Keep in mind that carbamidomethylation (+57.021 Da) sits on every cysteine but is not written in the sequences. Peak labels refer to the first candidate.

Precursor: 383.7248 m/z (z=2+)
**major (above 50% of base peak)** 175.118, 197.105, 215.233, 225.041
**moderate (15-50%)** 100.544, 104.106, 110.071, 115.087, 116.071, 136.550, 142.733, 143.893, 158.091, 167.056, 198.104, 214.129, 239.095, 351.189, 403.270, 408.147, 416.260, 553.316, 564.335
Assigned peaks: y1 +R (175.118) | y4 +ALG (416.260) | y5 +H (553.316) | b2 +GR (214.129) | b3 +H (351.189) | y1-NH3 (158.091) | b2-NH3 (197.105) | imm H (110.071)
Candidate: GRHALGR (highly likely)
Mods: none
Chemical formula: C31H55N15O8
Mass error: -1.0 ppm
Matched intensity: 44%
Bonds covered: 3 of 6
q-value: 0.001
Observed mass: 765.435 Da
Order taken from the database: G1-R2, A4-G6

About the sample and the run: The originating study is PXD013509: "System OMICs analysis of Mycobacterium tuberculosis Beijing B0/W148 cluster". Sample: Mycobacterium tuberculosis. Proteogenomic and multi-omics characterisation of Mycobacterium tuberculosis strain RUS_B0, a representative of the Beijing B0/W148 cluster, compared with reference strain H37Rv. Label-free proteomics of cultured cells was combined with genome and RNA-seq data to find expression differences, correct gene start sites and identify new genes; the H37Rv proteome came from a separate dataset. Recorded for this sample: material: cells; medium: Middlebrook 7H9 with OADC; extract: whole-cell lysate, in-gel trypsin digest. The enzyme used for digestion was trypsin. Acquisition instrument: Q Exactive.